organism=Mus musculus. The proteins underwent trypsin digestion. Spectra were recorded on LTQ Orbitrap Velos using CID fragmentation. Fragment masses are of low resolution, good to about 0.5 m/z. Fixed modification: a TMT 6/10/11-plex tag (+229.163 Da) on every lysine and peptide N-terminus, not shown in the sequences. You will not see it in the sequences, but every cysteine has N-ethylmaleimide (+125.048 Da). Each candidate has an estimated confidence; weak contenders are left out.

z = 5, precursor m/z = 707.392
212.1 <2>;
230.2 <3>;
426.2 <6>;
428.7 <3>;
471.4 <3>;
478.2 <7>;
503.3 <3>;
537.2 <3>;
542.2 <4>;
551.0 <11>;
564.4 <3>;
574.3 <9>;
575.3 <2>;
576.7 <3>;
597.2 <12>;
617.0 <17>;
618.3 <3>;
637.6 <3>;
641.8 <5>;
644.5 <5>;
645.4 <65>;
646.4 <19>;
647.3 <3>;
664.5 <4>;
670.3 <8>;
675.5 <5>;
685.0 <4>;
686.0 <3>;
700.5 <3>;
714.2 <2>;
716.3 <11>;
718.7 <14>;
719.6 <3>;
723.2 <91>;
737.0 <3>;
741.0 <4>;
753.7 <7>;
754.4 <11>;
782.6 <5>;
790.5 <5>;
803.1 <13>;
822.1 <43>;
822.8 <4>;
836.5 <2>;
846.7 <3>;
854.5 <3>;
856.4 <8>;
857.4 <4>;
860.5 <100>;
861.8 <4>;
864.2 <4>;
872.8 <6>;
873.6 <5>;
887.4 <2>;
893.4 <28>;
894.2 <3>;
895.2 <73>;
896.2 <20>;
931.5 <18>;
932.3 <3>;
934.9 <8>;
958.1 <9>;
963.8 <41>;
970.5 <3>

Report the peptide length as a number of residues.
Length: 27 residues.

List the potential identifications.
ASDAAPNVDGFLKPGAHVKPGETFTYR
Assignment confidence: 0.99
Other possibilities: -

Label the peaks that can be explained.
{"b3": 503.3, "b4": 574.3, "b4 13C": 575.3, "y14+++": 597.2, "b5": 645.4, "b5 13C": 646.4, "y15+++": 716.3, "y17+++": 803.1, "y18+++": 822.1, "y13++": 846.7, "y19+++": 860.5, "y20+++": 893.4, "y14++": 895.2, "y21+++": 931.5, "y22+++": 963.8, "y8": 970.5}

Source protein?
Ferroxidase HEPHL1 (Hephl1, Q3V1H3), residues 492 to 518.

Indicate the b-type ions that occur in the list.
b3, b4 and b5.

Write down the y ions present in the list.
y8, y13, y14, y15, y17, y18, y19, y20, y21 and y22.